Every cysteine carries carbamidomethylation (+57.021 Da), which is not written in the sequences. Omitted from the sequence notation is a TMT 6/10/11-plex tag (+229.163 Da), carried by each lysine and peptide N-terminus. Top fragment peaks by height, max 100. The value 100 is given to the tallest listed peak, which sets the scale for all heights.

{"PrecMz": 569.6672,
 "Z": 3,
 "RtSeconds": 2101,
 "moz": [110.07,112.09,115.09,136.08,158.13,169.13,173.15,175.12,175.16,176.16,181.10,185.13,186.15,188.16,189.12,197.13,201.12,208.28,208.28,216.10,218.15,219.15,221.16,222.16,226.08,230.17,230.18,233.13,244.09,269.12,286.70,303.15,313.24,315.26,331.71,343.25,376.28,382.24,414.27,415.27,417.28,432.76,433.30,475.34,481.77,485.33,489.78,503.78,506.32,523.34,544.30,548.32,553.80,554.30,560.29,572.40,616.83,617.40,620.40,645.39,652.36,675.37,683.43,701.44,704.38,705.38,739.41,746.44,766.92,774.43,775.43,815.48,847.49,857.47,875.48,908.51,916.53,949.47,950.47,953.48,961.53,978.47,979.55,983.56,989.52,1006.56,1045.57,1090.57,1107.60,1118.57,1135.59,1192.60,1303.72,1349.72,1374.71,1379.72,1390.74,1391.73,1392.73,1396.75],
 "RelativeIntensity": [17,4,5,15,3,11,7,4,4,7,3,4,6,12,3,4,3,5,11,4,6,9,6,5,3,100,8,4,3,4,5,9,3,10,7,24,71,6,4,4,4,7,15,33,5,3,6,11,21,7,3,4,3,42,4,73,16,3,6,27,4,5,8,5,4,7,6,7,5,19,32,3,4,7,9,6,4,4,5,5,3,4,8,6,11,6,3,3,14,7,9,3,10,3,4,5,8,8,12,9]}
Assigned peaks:
* 376.28 = y_1 +K
* 475.34 = y_2 +V
* 572.40 = y_3 +P
* 286.70 = y_3^2+
* 701.44 = y_4 +E
* 815.48 = y_5 +N
* 916.53 = y_6 +T
* 1045.57 = y_7 +E
* 343.25 = b_1 +L
* 506.32 = b_2 +Y
* 331.71 = b_3^2+ +R
* 1006.56 = b_6 +ETN
* 503.78 = b_6^2+
* 1135.59 = b_7 +E
* 616.83 = b_8^2+ +P
* 683.43 = y_4-H2O
* 645.39 = b_3-NH3
* 774.43 = b_4-NH3
* 875.48 = b_5-NH3
* 989.52 = b_6-NH3
* 1118.57 = b_7-NH3
* 315.26 = a_1
* 1107.60 = a_7
* 112.09 = immonium R-NH3
* 136.08 = immonium Y
* 230.17 = cleaved tag
Hits:
  LYRETNEPVK - 0.99
Modifications: only the fixed ones
Bonds covered: 9 of 9
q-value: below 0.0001
Source protein: X-ray repair cross-complementing protein 6 (XRCC6, P12956)

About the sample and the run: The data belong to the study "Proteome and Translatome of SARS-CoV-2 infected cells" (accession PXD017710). Organism of origin: Homo sapiens. Experimental condition: run type: fraction series; material: cells; fraction: 3. Digestion of the proteins employed trypsin. Tandem mass spectra were obtained on Q Exactive HF by means of HCD fragmentation.